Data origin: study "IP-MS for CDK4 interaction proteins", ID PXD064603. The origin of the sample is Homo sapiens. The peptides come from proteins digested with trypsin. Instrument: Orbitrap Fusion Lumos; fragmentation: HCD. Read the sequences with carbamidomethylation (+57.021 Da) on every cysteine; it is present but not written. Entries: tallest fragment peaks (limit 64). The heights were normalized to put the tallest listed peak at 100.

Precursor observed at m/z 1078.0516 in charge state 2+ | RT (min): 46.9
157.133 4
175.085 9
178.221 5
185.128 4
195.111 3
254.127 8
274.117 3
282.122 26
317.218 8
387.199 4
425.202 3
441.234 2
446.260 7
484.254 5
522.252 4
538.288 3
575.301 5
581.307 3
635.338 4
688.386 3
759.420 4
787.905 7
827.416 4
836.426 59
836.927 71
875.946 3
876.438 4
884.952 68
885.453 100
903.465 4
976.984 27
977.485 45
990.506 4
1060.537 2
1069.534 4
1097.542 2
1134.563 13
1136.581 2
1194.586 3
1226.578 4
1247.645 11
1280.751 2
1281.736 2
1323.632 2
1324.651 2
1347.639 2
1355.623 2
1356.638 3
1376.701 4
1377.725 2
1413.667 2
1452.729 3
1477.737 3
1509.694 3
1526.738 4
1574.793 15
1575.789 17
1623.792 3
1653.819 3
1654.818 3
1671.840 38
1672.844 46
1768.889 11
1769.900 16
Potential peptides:
* IAW[Oxidation]PPPTELGSSGSALEEGIK: probable, 90%
Precursor mass error: +1.9 ppm | Share of listed intensity explained: 88% | Cleavages seen: 15 of 20 | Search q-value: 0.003 | Protein match: LIM domain and actin-binding protein 1 (LIMA1, Q9UHB6) | Residues: 530-550 | Taxon: Homo sapiens | Precursor neutral mass: 2154.089 Da
Peak labels:
- y9-H2O, 885.453
- y17++ 13C, 836.927
- y18++, 884.952
- y17++, 836.426
- y17 13C, 1672.844
- y19-NH3++, 977.485
- y17, 1671.840
- y19-H2O++, 976.984
- y16 13C, 1575.789
- y18 13C, 1769.900
- y16, 1574.793
- y12, 1134.563
- y18, 1768.889
- y13, 1247.645
- y3, 317.218
- y4, 446.260
- y16++, 787.905
- y5, 575.301
- b4, 484.254
- internal PPPTE, 522.252
- y14, 1376.701
- y9, 903.465
- b3, 387.199
- b2, 185.128
- internal PPPTEL, 635.338
- y17-H2O++, 827.416
- y10, 990.506
- precursor-NH3++, 1069.534
- y18-NH3++, 876.438
- y7, 759.420
- a2, 157.133
- y15, 1477.737
- internal AW[Oxidation], 274.117
- y6, 688.386
- y17-NH3, 1654.818
- y18-H2O++, 875.946
- internal PPTEL, 538.288
- b5, 581.307
- y17-H2O, 1653.819
- internal PP, 195.111
- internal PPTE, 425.202
- internal PTEL, 441.234
- b10-H2O, 1060.537